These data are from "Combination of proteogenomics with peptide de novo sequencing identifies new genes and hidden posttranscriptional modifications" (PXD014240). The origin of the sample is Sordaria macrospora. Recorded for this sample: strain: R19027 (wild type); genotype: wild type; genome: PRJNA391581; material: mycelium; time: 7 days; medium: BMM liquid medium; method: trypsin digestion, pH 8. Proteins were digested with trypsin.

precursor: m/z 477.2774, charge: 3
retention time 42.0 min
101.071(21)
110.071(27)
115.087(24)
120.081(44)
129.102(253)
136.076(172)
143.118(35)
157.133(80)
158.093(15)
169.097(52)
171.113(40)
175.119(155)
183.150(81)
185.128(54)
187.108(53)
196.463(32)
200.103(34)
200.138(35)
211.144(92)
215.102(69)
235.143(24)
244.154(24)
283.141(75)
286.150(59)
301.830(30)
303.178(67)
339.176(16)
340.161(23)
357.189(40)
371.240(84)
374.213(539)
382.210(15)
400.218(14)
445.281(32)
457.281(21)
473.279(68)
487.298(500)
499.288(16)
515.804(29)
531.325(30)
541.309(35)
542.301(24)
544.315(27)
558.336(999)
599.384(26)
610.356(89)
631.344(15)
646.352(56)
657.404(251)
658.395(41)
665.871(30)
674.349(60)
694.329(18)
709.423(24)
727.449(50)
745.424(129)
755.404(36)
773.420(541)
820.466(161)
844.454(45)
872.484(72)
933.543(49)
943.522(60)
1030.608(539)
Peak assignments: 101.071 imm Q, 136.076 imm Y, 143.118 int. VA-CO, 157.133 int. AL-CO, 158.093 y1-NH3, 171.113 int. VA, 175.119 y1, 183.150 int. PL-CO, 185.128 int. AL, 187.108 a2, 200.103 int. AQ, 211.144 int. PL, 215.102 b2, 244.154 y4²⁺, 286.150 y2-NH3, 303.178 y2, 357.189 y3-NH3, 374.213 y3, 382.210 b4-H2O, 400.218 b4, 487.298 y4, 515.804 y9²⁺, 541.309 y5-NH3, 544.315 int. PLYVA, 558.336 y5, 610.356 b6, 657.404 y6, 665.871 y12²⁺, 745.424 a7, 755.404 b7-H2O, 773.420 b7, 820.466 y7, 872.484 b8, 933.543 y8, 943.522 b9, 1030.608 y9
Peptide: VDGKPLYVALAQR
Confidence: near certain
Lower-ranked matches: none
Modifications: none | Molecular formula: C65H108N18O18 | Mass error: +1.0 ppm | Matched intensity: 81% | Bond coverage: 11 of 12 | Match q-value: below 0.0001 | Measured neutral mass: 1428.810 Da | Peptide ends: one end was not made by the enzyme | Stretches of unproven order: G3-K4